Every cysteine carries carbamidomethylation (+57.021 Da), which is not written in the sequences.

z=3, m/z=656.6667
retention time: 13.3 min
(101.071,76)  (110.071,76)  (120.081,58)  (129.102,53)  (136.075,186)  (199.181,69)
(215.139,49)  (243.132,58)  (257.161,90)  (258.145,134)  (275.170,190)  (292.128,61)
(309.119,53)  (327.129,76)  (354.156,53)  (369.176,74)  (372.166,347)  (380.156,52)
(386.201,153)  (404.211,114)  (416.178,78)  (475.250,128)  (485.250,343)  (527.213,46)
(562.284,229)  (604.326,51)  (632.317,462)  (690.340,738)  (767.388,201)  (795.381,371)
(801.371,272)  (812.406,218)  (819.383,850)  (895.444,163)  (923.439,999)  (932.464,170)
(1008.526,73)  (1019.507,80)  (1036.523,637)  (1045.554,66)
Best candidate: SFHIFYQLIEGASAEQK 99%
Elemental formula: C91H134N22O27
Calculated monoisotopic mass: 1966.9789 Da
Intensity explained: 92%
Bond coverage: 12 of 16
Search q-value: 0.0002
Neutral mass: 1966.978 Da
Explained peaks:
- y2, 275.17
- y3, 404.21
- y4, 475.25
- y5, 562.28
- y7, 690.34
- y8, 819.38
- y9, 932.46
- y10, 1045.55
- b3, 372.17
- b4, 485.25
- b5, 632.32
- b6, 795.38
- b7, 923.44
- b8, 1036.52
- y1-H2O, 129.10
- y2-H2O, 257.16
- y2-NH3, 258.15
- y3-H2O, 386.20
- y8-H2O, 801.37
- b3-H2O, 354.16
- a5, 604.33
- a6, 767.39
- a7, 895.44
- a8, 1008.53
- int(IE-CO), 215.14
- int(IE), 243.13
- int(YQ), 292.13
- int(SAEQ), 416.18
- imm(Q), 101.07
- imm(H), 110.07
- imm(F), 120.08
- imm(Y), 136.08

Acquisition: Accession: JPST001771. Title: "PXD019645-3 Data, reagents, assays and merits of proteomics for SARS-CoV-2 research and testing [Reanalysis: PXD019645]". Sample details: material: cells. The peptides come from proteins digested with trypsin. MS used: Orbitrap Fusion Lumos.